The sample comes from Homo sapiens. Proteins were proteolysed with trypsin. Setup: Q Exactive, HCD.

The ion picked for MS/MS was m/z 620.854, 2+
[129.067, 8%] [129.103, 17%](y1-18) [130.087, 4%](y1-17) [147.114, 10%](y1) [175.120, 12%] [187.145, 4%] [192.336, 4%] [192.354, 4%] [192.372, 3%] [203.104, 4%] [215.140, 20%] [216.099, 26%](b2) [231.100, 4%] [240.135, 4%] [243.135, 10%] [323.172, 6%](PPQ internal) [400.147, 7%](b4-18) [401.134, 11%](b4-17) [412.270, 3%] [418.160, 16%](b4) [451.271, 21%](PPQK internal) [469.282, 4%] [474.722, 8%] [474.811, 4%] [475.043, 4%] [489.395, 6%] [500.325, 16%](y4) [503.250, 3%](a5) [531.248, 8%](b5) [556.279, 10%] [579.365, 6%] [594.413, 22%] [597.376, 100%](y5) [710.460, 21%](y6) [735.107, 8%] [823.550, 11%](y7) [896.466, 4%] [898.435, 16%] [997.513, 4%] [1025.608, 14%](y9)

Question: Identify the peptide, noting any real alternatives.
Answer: TNSDILPPQKK (99%)

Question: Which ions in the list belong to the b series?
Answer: b2, b4 and b5.

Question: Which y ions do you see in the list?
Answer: y1, y4, y5, y6, y7 and y9.